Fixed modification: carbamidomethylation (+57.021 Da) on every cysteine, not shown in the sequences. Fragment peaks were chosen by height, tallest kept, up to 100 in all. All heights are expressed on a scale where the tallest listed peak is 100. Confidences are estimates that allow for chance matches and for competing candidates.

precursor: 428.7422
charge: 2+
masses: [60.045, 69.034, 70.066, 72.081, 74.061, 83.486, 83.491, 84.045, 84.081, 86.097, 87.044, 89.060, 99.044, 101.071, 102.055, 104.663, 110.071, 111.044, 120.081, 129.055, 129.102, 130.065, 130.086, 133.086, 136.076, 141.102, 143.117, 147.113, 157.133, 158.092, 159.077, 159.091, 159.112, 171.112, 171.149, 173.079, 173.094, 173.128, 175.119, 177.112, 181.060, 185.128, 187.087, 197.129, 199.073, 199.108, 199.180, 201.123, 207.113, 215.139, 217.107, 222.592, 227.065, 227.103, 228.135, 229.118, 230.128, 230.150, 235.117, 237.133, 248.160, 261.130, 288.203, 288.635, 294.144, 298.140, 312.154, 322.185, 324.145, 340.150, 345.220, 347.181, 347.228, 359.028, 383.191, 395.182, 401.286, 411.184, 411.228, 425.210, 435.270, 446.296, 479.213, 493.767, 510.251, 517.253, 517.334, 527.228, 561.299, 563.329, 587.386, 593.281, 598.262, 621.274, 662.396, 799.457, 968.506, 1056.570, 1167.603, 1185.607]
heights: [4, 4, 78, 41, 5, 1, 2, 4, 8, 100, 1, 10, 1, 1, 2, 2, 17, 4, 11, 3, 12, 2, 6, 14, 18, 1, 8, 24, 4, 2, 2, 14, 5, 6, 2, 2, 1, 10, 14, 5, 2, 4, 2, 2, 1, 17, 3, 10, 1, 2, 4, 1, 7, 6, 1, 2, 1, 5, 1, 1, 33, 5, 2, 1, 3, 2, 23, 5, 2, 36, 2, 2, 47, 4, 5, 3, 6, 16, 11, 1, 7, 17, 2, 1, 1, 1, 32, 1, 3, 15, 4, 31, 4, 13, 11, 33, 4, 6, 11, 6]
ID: (pyro)-QDIAVVTK - 99%
PTMs: cyclisation to pyroglutamate on the N-terminus; Elemental formula: C38H65N9O13; Precursor mass error: -0.4 ppm; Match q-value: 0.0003; Precursor neutral mass: 855.470 Da
Identified fragments:
m/z 72.08: immonium V
m/z 74.06: immonium T
m/z 84.05: a1
m/z 84.08: immonium K-NH3
m/z 86.10: immonium L/I
m/z 101.07: immonium Q
m/z 129.10: y1-H2O
m/z 130.09: y1-NH3
m/z 143.12: int(AV-CO)
m/z 147.11: y1
m/z 157.13: int(IA-CO)
m/z 171.11: int(AV)
m/z 173.13: int(VT-CO)
m/z 185.13: int(IA)
m/z 199.07: a2
m/z 201.12: int(VT)
m/z 215.14: y4-NH3^2+
m/z 227.07: b2
m/z 229.12: int(DI)
m/z 230.15: y2-H2O
m/z 248.16: y2
m/z 312.15: a3
m/z 340.15: b3
m/z 347.23: y3
m/z 383.19: a4
m/z 411.18: b4
m/z 446.30: y4
m/z 510.25: b5
m/z 517.33: y5

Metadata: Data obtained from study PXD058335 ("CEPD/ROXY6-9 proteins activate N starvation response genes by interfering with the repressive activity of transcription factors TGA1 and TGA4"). The sample derives from Arabidopsis thaliana. Conditions of this sample: strain: Col-0; material: root; treatment: biotin 150 µM, 1 h; extract: streptavidin pull-down of biotinylated proteins. Digest: trypsin. The instrument in this experiment was Q Exactive HF. Fragment peaks have been charge-reduced to 1+ wherever their charge could be determined.